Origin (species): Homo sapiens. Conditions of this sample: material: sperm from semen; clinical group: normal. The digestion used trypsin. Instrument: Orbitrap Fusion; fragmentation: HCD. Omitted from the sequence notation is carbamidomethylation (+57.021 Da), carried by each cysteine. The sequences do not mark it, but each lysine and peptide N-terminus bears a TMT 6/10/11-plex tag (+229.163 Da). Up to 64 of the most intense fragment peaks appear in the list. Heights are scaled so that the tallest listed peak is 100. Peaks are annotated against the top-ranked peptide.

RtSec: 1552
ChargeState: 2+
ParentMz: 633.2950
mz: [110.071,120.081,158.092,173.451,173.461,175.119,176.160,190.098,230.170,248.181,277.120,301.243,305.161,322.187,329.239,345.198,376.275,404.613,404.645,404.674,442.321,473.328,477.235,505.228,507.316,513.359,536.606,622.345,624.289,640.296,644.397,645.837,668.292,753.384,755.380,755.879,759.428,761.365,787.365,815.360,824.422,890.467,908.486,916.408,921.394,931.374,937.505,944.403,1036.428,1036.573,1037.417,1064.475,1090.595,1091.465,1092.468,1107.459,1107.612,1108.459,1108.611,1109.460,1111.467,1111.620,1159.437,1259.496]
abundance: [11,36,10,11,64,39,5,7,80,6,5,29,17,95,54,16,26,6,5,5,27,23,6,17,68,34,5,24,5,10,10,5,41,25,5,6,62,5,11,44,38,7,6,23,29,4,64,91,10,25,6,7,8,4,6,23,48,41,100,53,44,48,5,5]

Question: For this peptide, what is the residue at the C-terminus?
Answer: R (arginine).

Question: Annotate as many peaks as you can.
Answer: y2 322.19, b5 944.40, whole tag 230.17, b4 815.36, b3 668.29, y1 175.12, immonium F 120.08, y6 921.39, a5 916.41, y2-NH3 305.16, b2 505.23, b1 345.20, a4 787.37, a3 640.30, y1-NH3 158.09, b6+i 1092.47, a2 477.24, y5 761.37, precursor-H2O^2 624.29, b6 1091.47

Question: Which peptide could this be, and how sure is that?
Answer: DCYFEFR - 99%
Likely interfering peptide: VLAMDMK (2+, m/z 633.37): y1 376.28, b2 442.32, y2 507.32, b3 513.36, y3 622.35, b4 644.40, y4 753.38, b5 759.43, y5 824.42, b6 890.47, y6 937.51